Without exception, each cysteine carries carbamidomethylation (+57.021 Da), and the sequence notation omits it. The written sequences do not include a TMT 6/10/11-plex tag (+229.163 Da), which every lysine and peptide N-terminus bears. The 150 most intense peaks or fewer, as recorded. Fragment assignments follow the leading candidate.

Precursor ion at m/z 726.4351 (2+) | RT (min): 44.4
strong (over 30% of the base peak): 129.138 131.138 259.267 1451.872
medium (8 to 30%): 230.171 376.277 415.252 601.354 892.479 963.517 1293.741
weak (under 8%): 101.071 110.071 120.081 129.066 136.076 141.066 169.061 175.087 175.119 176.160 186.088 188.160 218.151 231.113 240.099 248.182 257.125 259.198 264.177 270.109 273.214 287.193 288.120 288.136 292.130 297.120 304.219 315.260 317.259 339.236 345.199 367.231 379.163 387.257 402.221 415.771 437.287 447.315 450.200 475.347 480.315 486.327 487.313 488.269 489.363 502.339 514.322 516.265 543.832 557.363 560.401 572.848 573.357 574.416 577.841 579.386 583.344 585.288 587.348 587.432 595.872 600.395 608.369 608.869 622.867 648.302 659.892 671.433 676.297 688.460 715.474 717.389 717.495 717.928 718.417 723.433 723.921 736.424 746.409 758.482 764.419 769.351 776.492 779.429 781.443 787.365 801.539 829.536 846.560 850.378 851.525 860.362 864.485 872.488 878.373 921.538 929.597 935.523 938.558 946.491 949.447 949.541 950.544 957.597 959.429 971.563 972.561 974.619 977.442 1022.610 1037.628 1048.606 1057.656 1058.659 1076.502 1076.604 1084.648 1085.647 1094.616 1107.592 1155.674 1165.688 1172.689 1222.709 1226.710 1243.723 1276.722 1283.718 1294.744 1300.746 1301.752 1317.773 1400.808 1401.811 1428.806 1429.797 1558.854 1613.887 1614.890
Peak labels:
m/z 376.277: y1 +K
m/z 489.363: y2 +L
m/z 560.401: y3 +A
m/z 688.460: y4 +Q
m/z 851.525: y5 +Y
m/z 938.558: y6 +S
m/z 1037.628: y7 +V
m/z 1165.688: y8 +Q
m/z 583.344: y8^2+
m/z 287.193: b1 +G
m/z 415.252: b2 +Q
m/z 514.322: b3 +V
m/z 601.354: b4 +S
m/z 764.419: b5 +Y
m/z 892.479: b6 +Q
m/z 963.517: b7 +A
m/z 1076.604: b8 +L
m/z 671.433: y4-NH3
m/z 921.538: y6-NH3
m/z 746.409: b5-H2O
m/z 946.491: b7-NH3
m/z 259.198: a1
m/z 387.257: a2
m/z 486.327: a3
m/z 573.357: a4
m/z 736.424: a5
m/z 864.485: a6
m/z 935.523: a7
m/z 1048.606: a8
m/z 717.928: precursor-NH3^2+
m/z 1451.872: precursor
m/z 379.163: internal SYQ
m/z 450.200: internal SYQA
m/z 101.071: imm(Q)
m/z 136.076: imm(Y)
m/z 230.171: tag ion
m/z 129.138: reporter
m/z 131.138: reporter
Hits:
* GQVSYQALK (very strong, 99%)
Formula: C60[13C]8H112N14[15N]2O18
Intensity explained: 47%
Protein match: ABC transporter ATP-binding protein YxdL (yxdL, P42423)
Position in protein: 16-24
Protein's organism: Bacillus subtilis
Neutral mass: 1450.856 Da
Order taken from the database: none

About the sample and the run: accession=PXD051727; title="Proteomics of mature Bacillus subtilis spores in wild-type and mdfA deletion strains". The sample analysed here came from Bacillus subtilis PY79. Sample details: strain: PY79; material: mature spores; extract: high pH reversed-phase peptide fraction; fraction: 5. Protease for the digest: trypsin. Run on Orbitrap Fusion.